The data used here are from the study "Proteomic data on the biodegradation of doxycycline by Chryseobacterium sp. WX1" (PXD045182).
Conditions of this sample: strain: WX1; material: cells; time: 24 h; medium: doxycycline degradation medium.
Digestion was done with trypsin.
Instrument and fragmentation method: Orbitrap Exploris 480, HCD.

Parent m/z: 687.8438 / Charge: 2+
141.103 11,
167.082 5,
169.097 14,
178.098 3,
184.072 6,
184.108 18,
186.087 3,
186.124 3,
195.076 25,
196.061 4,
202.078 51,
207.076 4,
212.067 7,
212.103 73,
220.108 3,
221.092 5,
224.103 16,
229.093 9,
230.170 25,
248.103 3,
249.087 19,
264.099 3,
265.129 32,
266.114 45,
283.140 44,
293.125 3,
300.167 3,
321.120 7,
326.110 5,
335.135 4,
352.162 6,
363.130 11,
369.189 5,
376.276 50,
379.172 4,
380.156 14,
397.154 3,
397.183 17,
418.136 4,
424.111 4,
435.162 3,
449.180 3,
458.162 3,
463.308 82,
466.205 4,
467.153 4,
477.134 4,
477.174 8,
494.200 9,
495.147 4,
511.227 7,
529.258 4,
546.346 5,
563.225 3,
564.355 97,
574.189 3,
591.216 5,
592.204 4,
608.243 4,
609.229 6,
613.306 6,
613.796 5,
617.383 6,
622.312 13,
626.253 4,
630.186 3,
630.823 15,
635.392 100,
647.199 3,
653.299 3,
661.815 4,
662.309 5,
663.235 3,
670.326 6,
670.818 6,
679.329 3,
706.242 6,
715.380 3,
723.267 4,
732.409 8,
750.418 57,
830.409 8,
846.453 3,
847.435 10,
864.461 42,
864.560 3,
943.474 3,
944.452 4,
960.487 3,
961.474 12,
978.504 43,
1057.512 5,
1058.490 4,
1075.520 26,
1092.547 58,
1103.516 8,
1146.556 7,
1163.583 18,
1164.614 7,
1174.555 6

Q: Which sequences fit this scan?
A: NPANNNDATSK(+229.16)
How sure: 99%
Close rivals: nothing close

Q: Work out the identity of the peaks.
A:
y1	376.28
y2	463.31
y3	564.36
y4	635.39
y5	750.42
y6	864.46
y7	978.50
y8	1092.55
y9	1163.58
y10++	630.82
b2	212.10
b3	283.14
b4	397.18
b5	511.23
y3-H2O	546.35
y4-H2O	617.38
y5-H2O	732.41
y6-H2O	846.45
y6-NH3	847.44
y7-H2O	960.49
y7-NH3	961.47
y8-NH3	1075.52
y9-NH3	1146.56
y10-NH3++	622.31
b2-NH3	195.08
b3-H2O	265.13
b3-NH3	266.11
b4-H2O	379.17
b4-NH3	380.16
b5-NH3	494.20
b6-NH3	608.24
b7-NH3	723.27
a2	184.11
a4	369.19
parent-NH3++	679.33
PA-CO internal	141.10
PA internal	169.10
AN internal	186.09
NN internal	229.09
NNND internal	458.16
PANNND internal	626.25
intact tag	230.17